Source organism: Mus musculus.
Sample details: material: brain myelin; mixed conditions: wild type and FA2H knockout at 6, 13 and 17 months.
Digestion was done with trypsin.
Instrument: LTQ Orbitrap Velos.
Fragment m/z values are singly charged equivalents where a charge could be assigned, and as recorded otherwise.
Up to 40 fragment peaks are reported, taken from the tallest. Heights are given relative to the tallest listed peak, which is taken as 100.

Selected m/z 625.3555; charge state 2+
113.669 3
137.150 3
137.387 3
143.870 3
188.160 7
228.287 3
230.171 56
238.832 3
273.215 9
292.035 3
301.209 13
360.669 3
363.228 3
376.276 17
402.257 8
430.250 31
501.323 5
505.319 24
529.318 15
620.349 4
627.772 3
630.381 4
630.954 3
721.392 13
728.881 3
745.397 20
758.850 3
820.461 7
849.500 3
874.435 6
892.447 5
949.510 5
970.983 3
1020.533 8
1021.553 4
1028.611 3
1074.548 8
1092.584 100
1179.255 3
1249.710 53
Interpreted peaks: 230.171: tag ion | 1249.710: precursor | 430.250: b2 | 505.319: y2 | 745.397: b5 | 376.276: y1 | 529.318: b3 | 721.392: y4 | 301.209: b1 | 273.215: a1 | 402.257: a2 | 820.461: y5 | 874.435: b6 | 501.323: a3 | 949.510: y6 | 620.349: y3
Sequence: (+229.16)-AEVTDEK(+229.16) 0.99
Modified residues: a TMT 6/10/11-plex tag on the N-terminus and a TMT 6/10/11-plex tag on K7
Molecular formula: C48[13C]8H94N10[15N]2O19
Intensity explained: 61%
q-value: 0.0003
Protein's organism: Mus musculus
Order taken from the database: none